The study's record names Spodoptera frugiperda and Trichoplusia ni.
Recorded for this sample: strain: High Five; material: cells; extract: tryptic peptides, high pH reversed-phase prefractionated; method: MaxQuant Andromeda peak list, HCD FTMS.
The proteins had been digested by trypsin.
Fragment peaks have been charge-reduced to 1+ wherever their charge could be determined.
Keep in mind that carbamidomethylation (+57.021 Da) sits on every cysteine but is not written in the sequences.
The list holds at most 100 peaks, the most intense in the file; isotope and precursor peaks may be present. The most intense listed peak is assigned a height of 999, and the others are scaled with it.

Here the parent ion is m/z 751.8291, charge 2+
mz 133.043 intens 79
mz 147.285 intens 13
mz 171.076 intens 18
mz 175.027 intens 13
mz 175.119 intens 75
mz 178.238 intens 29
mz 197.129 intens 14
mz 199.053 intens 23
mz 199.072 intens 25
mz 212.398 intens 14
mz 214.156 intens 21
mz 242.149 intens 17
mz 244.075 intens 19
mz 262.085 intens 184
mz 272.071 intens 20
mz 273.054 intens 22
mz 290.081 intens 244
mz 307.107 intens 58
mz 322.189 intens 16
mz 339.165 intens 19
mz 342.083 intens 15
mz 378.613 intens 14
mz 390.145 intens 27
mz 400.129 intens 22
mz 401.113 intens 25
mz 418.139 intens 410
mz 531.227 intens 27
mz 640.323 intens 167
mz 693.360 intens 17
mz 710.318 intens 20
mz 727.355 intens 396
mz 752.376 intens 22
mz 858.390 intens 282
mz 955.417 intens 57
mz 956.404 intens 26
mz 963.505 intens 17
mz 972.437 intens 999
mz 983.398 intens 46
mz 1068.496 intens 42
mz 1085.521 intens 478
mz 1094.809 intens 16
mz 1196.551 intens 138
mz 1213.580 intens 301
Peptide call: CEQINMSGNFFR (0.99)
Mods: only the fixed ones | Molecular formula: C63H95N19O20S2 | Mass error: -0.4 ppm | Bond coverage: 8 of 11 | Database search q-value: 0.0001 | Observed mass: 1501.644 Da
Fragment annotation: 133.043 = a1, 175.119 = y1, 214.156 = internal-QI-CO, 242.149 = internal-QI, 262.085 = a2, 272.071 = b2-H2O, 290.081 = b2, 322.189 = y2, 390.145 = a3, 400.129 = b3-H2O, 401.113 = b3-NH3, 418.139 = b3, 531.227 = b4, 640.323 = y5, 727.355 = y6, 858.390 = y7, 955.417 = y8-NH3, 972.437 = y8, 1068.496 = y9-NH3, 1085.521 = y9, 1196.551 = y10-NH3, 1213.580 = y10